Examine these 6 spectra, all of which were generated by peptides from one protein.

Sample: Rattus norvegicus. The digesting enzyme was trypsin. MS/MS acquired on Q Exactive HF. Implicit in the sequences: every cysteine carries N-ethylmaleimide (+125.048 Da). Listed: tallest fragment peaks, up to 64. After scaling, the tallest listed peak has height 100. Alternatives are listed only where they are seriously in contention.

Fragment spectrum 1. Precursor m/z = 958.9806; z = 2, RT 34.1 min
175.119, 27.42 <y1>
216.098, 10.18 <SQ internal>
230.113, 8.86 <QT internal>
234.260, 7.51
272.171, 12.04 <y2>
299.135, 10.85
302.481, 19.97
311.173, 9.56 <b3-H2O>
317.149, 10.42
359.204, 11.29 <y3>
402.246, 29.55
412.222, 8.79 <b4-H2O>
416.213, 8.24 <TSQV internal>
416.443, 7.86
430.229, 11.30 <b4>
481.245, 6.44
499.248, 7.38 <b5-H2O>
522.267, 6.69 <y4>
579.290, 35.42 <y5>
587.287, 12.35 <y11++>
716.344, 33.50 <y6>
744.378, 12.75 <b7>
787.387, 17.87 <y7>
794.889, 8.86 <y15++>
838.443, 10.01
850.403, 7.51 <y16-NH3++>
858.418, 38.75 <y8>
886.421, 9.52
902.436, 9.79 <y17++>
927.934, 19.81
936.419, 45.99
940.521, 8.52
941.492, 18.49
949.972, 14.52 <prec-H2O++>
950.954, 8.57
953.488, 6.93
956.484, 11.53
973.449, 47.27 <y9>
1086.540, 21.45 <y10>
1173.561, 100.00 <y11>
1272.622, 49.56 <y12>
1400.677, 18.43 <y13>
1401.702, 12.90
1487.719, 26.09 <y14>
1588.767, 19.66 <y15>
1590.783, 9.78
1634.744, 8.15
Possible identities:
1. ISQTSQVSIDAAHGYSPR (99%)

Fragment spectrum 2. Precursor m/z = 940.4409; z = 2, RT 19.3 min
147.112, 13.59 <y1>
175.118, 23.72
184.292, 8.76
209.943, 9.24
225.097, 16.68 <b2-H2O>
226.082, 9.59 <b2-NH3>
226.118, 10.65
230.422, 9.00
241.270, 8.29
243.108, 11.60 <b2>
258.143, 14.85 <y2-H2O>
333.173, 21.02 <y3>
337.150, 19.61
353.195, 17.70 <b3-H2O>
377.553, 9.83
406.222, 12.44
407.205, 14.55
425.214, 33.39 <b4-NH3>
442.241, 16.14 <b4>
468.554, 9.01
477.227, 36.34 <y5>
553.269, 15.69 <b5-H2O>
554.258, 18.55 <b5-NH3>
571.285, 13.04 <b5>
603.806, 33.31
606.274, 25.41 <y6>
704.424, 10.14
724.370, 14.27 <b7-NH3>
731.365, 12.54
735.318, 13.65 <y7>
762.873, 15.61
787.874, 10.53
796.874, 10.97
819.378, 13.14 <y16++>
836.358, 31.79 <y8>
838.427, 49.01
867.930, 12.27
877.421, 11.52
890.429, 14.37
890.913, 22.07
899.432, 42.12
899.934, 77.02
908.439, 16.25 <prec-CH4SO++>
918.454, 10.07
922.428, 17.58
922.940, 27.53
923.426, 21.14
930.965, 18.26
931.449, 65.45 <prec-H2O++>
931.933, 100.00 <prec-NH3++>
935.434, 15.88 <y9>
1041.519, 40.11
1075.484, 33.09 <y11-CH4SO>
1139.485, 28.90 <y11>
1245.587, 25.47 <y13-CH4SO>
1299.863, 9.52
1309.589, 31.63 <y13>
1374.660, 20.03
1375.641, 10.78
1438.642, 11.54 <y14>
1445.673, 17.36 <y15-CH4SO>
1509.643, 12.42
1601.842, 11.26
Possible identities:
1. QNKAEGLGM(ox)VTEEGSGEK (99%)

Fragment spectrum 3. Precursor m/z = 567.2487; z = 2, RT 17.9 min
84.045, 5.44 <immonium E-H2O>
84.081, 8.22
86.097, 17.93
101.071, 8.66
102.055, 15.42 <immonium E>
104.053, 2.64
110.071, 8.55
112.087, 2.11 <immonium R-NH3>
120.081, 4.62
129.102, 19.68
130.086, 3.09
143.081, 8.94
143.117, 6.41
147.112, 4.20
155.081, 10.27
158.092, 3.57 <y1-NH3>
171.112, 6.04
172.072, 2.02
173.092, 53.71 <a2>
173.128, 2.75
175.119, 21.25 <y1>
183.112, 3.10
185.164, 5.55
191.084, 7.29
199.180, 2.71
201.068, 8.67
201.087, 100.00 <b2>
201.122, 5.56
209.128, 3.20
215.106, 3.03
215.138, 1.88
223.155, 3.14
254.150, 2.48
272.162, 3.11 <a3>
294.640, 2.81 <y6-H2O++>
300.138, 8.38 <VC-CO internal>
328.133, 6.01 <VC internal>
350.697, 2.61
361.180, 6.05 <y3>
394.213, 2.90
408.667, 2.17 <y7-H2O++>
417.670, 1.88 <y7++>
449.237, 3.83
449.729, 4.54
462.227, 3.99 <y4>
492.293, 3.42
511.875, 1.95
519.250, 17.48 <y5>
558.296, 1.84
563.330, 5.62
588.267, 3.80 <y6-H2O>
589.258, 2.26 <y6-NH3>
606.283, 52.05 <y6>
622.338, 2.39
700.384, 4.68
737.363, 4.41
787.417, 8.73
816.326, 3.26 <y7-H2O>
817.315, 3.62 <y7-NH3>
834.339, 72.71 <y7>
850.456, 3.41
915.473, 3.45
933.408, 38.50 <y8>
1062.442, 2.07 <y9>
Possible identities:
1. AEVCSGTGER (99%)
Likely interfering peptide: SMQSHAAVFR, 2+, precursor 567.28. Ions: y4 492.293, y5 563.330, y6 700.384, y7 787.417, y8 915.473

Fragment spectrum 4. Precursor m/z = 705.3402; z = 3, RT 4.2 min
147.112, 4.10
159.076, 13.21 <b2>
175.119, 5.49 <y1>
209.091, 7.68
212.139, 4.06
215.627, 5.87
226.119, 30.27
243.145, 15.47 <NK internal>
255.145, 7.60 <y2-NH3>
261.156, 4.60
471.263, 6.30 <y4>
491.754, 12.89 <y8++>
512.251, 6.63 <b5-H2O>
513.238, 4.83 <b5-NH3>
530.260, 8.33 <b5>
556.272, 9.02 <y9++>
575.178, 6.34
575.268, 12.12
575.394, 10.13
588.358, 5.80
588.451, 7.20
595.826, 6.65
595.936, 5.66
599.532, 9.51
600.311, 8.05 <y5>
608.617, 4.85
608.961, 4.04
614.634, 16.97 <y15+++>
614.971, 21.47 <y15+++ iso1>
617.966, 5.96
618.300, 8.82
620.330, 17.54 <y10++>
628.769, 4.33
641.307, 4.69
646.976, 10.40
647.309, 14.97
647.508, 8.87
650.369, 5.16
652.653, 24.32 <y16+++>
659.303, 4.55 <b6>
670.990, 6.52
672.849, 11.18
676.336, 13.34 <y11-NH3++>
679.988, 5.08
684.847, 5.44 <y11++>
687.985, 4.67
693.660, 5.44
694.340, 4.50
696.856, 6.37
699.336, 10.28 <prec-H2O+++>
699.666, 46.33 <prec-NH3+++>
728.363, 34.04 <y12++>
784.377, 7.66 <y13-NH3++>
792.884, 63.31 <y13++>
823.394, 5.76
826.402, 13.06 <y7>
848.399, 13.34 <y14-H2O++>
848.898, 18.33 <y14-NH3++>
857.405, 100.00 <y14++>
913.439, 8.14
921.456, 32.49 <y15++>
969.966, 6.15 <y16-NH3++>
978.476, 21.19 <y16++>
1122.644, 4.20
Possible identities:
1. SANKEESEKERPEEQAPR (99%)

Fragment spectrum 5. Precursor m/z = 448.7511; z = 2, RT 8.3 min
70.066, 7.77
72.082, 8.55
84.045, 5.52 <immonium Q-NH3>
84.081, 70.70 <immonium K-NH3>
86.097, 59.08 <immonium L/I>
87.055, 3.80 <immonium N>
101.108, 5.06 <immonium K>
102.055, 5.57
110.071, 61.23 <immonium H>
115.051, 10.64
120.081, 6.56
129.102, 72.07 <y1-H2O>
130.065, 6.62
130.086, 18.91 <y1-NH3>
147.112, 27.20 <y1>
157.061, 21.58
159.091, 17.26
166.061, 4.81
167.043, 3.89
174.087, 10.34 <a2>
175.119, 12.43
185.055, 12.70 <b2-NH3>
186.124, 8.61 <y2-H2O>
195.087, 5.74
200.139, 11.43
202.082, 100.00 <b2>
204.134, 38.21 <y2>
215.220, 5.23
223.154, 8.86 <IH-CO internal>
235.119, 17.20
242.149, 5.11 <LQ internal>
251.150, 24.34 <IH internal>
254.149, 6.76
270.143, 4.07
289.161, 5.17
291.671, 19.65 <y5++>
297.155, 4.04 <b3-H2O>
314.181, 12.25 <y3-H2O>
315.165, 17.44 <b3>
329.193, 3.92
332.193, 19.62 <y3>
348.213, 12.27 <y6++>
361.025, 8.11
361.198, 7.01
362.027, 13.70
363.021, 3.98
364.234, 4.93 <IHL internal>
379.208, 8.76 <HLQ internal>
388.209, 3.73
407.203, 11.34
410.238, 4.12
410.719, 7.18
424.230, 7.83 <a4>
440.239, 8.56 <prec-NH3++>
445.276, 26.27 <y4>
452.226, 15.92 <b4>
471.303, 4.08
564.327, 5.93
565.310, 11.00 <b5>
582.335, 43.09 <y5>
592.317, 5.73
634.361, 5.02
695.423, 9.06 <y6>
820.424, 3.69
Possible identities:
1. SNIHLQGK (99%)

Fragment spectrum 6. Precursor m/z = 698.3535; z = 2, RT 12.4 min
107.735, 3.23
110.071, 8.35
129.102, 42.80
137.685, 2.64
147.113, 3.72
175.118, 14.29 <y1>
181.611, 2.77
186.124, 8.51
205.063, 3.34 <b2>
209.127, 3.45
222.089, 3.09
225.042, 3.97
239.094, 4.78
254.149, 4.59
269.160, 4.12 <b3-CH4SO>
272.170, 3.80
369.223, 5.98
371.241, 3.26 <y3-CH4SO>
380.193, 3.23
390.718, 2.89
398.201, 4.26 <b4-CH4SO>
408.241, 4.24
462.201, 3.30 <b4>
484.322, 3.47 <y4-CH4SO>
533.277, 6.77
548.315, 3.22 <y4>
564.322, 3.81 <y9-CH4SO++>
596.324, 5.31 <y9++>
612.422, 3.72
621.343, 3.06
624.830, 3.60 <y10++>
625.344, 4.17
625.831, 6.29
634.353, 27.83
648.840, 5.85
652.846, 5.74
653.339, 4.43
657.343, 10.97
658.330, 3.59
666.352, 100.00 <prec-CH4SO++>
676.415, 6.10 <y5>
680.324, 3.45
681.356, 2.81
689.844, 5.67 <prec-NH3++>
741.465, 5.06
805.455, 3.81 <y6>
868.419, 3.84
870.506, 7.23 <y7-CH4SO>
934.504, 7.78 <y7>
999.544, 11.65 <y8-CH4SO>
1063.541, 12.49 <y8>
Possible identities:
1. M(ox)GKEEEKLM(ox)IR (99%)

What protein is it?
Ryanodine receptor 2 (Ryr2, B0LPN4).